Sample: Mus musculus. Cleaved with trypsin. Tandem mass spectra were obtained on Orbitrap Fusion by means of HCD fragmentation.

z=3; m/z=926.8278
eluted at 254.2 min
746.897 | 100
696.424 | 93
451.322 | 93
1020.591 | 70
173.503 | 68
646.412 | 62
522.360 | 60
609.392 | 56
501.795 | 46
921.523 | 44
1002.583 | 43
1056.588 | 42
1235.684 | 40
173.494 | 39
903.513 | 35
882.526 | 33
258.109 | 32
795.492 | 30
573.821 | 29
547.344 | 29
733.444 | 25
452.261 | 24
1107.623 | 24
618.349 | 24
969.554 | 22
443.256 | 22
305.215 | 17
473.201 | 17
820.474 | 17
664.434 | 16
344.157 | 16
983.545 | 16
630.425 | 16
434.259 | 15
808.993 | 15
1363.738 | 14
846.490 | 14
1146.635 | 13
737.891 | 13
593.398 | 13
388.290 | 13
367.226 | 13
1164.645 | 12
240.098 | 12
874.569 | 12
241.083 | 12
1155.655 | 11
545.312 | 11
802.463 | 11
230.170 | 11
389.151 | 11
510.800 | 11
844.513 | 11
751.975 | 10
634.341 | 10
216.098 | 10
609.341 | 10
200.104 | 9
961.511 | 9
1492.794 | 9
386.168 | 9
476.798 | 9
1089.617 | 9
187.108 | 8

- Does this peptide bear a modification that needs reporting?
  Yes, this peptide has a TMTpro tag on the N-terminus and a TMTpro tag on K22.

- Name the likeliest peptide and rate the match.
  1. (tmtpro)-ELVSSTVSGAQEMVSSSVSSAK(tmtpro) - 99%

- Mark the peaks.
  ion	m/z
y1	451.322
y2	522.360
y3	609.392
y4	696.424
y5	795.492
y6	882.526
y7	969.554
y8	1056.588
y9	1155.655
b1	434.259
b2	547.344
b3	646.412
b4	733.444
b5	820.474
b6	921.523
b7	1020.591
b8	1107.623
b9	1164.645
b10	1235.684
b11	1363.738
b12	1492.794
b5-H2O	802.463
b6-H2O	903.513
b7-H2O	1002.583
b8-H2O	1089.617
b9-H2O	1146.635
int(VS)	187.108
int(AQ)	200.104
int(SGA)	216.098
int(QE-H2O)	240.098
int(QE)	258.109
int(SGAQ)	344.157
int(GAQE)	386.168
int(QEM)	389.151
cleaved tag	305.215

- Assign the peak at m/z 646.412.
  m/z 646.412 = b3; the first 3 residues (ELV), charge 1+.

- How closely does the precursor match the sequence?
  The expected m/z is 926.8277, making the error +0.1 ppm.